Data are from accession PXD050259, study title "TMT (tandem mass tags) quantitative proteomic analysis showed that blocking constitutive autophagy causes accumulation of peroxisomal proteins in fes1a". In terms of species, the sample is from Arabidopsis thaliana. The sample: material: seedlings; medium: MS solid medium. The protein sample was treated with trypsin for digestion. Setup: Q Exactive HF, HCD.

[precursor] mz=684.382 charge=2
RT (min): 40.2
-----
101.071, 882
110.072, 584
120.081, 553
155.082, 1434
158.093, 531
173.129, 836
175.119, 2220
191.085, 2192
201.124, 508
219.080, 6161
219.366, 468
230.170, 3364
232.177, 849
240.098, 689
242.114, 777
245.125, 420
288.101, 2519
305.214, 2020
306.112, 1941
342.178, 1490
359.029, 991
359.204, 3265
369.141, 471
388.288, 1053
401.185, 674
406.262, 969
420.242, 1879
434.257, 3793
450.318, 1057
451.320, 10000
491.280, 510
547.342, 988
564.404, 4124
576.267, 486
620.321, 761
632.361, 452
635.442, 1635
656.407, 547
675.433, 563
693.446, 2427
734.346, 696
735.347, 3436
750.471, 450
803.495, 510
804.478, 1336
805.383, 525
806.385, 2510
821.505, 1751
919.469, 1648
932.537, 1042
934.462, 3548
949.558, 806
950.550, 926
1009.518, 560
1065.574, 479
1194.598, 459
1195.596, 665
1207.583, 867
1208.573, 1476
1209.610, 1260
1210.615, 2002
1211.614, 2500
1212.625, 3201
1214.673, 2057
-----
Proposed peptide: M[+15.9949]ASLQQEIK[+304.2071], probability 99%
Formula: C52[13C]7H103N13[15N]2O19S | Matched intensity: 40% | Bonds covered: 7 of 8
Interpreted peaks: imm Q = 101.071, b2-CH4SO = 155.082, a2 = 191.085, b2 = 219.080, b3-CH4SO = 242.114, b3-H2O = 288.101, tag ion = 305.214, b3 = 306.112, b4-H2O = 401.185, y1 = 451.320, y2 = 564.404, y3-H2O = 675.433, y3 = 693.446, y4-H2O = 803.495, y4-NH3 = 804.478, y4 = 821.505, y5-NH3 = 932.537, y5 = 949.558